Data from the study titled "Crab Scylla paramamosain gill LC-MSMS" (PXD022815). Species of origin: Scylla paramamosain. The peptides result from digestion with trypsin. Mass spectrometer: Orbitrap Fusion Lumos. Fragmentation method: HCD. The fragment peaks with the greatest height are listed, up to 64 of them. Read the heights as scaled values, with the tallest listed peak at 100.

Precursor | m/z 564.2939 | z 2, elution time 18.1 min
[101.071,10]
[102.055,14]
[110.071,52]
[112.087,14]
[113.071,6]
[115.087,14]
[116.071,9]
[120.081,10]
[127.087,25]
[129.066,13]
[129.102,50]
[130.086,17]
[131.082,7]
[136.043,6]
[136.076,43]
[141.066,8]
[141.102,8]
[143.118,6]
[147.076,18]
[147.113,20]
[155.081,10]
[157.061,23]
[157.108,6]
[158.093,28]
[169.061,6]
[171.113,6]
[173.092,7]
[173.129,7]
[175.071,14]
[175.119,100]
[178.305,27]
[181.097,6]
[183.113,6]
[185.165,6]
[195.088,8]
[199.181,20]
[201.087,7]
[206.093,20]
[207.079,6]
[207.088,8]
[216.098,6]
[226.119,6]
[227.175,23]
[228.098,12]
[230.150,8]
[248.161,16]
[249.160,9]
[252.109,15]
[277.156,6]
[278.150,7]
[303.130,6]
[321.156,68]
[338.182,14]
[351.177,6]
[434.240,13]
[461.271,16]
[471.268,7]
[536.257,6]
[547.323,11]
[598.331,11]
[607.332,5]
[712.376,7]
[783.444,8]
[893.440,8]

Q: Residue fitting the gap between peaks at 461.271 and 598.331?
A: The difference is 137.060, which corresponds to histidine (H), residue mass 137.059.

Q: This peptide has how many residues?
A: It contains 12 residues.

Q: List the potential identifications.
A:
#1 SSAGLNHGGVTK | confident, 99%

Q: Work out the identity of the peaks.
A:
imm(H): 110.071
y1-H2O: 129.102
y1-NH3: 130.086
a2: 147.076
y1: 147.113
b2-H2O: 157.061
b2: 175.071
int(SAG): 216.098
b3-H2O: 228.098
y2-H2O: 230.150
y2: 248.161
int(HGG): 252.109
b4: 303.130
int(HGGV): 351.177
y5: 461.271
y6: 598.331
y7: 712.376

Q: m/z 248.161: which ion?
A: The ion y2 accounts for m/z 248.161: the last 2 residues (TK), charge 1+.